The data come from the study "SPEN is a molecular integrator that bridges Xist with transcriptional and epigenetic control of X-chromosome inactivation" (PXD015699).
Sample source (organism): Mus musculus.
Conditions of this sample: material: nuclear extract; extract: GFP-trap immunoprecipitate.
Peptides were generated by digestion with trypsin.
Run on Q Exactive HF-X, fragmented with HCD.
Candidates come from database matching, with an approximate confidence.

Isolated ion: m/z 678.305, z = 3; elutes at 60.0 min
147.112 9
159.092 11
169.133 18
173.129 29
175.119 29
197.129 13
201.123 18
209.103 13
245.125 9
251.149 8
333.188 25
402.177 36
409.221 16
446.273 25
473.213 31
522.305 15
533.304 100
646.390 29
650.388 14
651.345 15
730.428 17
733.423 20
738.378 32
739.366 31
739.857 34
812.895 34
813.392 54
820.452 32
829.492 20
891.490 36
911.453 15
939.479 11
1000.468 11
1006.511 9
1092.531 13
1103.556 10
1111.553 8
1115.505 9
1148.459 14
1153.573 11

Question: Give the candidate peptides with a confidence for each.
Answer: RWSGNESTDDFSELSFR - 99%

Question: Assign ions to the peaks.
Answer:
m/z 175.119: y1
m/z 409.221: y3
m/z 522.305: y4
m/z 651.345: y5
m/z 738.378: y6
m/z 1000.468: y8
m/z 1115.505: y9
m/z 1148.459: b10
m/z 159.092: W immonium

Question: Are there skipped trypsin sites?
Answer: 1 altogether: after R1.

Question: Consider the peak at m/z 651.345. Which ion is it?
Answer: The peak at m/z 651.345 is the ion y5, which here means the last 5 residues (ELSFR), charge 1+.

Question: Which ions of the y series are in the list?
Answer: y1, y3, y4, y5, y6, y8 and y9.